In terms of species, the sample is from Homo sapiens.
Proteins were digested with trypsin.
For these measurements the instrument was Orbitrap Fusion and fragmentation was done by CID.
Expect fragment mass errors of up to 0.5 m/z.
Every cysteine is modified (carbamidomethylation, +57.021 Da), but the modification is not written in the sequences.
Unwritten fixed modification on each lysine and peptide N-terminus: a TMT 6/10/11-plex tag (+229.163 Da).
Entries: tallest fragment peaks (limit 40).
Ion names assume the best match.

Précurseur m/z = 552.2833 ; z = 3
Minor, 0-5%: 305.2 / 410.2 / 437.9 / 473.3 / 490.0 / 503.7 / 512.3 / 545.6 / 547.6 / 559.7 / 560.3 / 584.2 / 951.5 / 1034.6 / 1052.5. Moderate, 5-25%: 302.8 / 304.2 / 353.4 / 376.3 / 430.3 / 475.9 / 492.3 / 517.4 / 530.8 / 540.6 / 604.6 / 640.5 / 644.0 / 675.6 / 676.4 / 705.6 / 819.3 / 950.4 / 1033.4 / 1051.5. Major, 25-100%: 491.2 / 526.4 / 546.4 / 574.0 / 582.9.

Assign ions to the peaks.
376.3 y(1), 491.2 y(2), 604.6 y(3), 302.8 y(3)++, 705.6 y(4), 353.4 y(4)++, 819.3 b(4), 950.4 b(5), 475.9 b(5)++, 1051.5 b(6), 526.4 b(6)++, 582.9 b(7)++, 640.5 b(8)++, 1033.4 b(6)-H2O, 574.0 b(7)-H2O++, 517.4 a(2) or b(6)-H2O++, 546.4 prec-H2O+++, 492.3 y(2) isotope, 951.5 b(5) isotope, 1034.6 b(6)-H2O isotope, 1052.5 b(6) isotope

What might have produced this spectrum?
WENCMTIDK (prob. 0.99)

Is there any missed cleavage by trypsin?
No site was missed.

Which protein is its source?
Plasma alpha-L-fucosidase (FUCA2, Q9BTY2), residues 291 to 299.

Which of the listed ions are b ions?
b4, b5, b6, b7 and b8.